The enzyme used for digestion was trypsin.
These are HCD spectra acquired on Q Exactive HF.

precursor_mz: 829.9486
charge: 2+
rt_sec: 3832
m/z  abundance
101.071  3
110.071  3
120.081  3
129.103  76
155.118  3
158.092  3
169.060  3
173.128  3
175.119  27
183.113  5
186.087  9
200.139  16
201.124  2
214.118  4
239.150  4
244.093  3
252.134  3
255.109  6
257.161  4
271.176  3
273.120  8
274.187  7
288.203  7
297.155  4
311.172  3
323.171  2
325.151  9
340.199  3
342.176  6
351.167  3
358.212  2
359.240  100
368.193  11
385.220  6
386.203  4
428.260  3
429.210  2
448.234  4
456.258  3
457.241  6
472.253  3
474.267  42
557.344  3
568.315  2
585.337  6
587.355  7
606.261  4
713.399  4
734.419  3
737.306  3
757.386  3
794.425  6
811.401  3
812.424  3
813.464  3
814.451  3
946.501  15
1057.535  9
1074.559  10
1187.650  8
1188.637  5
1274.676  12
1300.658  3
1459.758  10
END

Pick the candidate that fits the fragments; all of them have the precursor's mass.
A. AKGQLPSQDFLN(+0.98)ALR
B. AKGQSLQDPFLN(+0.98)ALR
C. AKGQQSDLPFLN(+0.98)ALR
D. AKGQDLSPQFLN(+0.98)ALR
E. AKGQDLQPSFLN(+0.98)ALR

Answer: B

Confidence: very strong
Explained peaks:
mz,ion
101.071,Imm-Q
120.081,Imm-F
158.092,y1-NH3
173.128,SL-CO internal
175.119,y1
183.113,b2-NH3
186.087,GQ internal
200.139,b2
201.124,SL internal
239.150,b3-H2O
244.093,QD internal
255.109,GQS-H2O internal
257.161,b3
271.176,y2-NH3
273.120,GQS internal
288.203,y2
358.212,PFL internal
359.240,y3
368.193,b4-NH3
385.220,b4
386.203,GQSL internal
456.258,y4-H2O
457.241,y4-NH3
472.253,b5
474.267,y4
557.344,a6
568.315,b6-NH3
585.337,b6
587.355,y5
713.399,b7
734.419,y6
794.425,y14++
811.401,b8-NH3
814.451,y7-NH3
946.501,y8
1057.535,y9-NH3
1074.559,y9
1187.650,y10
1274.676,y11
1300.658,b12
1459.758,y13